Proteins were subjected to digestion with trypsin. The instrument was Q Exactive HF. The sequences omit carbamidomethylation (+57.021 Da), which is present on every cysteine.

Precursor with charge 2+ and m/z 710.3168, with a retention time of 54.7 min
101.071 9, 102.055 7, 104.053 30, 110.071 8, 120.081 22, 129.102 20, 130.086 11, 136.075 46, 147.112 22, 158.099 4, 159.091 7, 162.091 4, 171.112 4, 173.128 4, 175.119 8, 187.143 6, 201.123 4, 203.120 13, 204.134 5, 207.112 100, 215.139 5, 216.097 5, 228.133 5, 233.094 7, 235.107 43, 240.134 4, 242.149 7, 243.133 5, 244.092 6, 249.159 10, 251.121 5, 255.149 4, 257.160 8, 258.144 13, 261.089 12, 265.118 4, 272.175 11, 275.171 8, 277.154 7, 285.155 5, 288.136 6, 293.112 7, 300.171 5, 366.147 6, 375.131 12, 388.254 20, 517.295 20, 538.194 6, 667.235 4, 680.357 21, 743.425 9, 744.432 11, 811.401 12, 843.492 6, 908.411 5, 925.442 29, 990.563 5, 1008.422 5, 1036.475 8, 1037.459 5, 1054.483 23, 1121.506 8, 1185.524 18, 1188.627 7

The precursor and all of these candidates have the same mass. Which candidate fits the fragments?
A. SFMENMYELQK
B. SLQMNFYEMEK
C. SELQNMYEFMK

Candidate A.

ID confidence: 99%
Matched peaks: Imm-Q 101.071; Imm-E 102.055; Imm-M 104.053; Imm-F 120.081; y1-H2O 129.102; y1-NH3 130.086; Imm-Y 136.075; y1 147.112; a2 207.112; int(EL-CO) 215.139; int(EN-CO) 216.097; int(ME-CO) 233.094; b2 235.107; int(LQ) 242.149; int(EL) 243.133; int(EN) 244.092; y2-H2O 257.160; y2-NH3 258.144; int(ME) 261.089; int(YE-CO) 265.118; y2 275.171; int(YE) 293.112; b3 366.147; int(MEN) 375.131; y3 388.254; y4 517.295; int(ENMY) 538.194; y5 680.357; y6 811.401; y7-NH3 908.411; y7 925.442; y8-H2O 1036.475; y8-NH3 1037.459; y8 1054.483; y9 1185.524